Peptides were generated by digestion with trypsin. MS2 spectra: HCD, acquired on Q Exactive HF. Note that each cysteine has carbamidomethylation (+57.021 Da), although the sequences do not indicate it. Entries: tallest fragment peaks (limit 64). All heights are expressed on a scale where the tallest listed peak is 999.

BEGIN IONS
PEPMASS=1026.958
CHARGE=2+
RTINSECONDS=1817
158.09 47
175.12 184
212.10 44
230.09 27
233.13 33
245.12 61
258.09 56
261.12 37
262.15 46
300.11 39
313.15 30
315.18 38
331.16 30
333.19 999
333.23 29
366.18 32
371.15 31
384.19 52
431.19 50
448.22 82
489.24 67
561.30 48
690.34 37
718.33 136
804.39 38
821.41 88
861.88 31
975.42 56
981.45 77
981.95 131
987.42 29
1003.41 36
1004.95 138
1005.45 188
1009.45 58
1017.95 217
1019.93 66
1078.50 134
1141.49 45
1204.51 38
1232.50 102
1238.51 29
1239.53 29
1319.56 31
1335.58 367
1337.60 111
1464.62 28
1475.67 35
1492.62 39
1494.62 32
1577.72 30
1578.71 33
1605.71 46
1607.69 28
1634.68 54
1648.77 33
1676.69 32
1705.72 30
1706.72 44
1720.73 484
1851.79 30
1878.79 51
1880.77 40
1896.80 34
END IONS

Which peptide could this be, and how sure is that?
GTATACRPCPCPYIDASR
ID confidence: 0.99

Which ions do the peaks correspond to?
175.12: y1; 262.15: y2; 333.19: y3; 448.22: y4; 561.30: y5; 821.41: y7; 981.45: y8; 1078.50: y9; 1335.58: y11; 861.88: y14++; 331.16: b4; 718.33: b7; 975.42: b9; 1232.50: b11; 1492.62: b13; 1605.71: b14; 1720.73: b15; 1878.79: b17; 158.09: y1-NH3; 245.12: y2-NH3; 315.18: y3-H2O; 431.19: y4-NH3; 804.39: y7-NH3; 1634.68: y13-NH3; 1705.72: y14-NH3; 212.10: b3-H2O; 313.15: b4-H2O; 384.19: b5-H2O; 690.34: a7; 1204.51: a11; 1464.62: a13; 1017.95: parent-H2O++; 230.09: PC-CO internal; 233.13: PY-CO internal; 258.09: PC internal; 261.12: PY internal; 489.24: PYID internal; 1706.72: y14-NH3 13C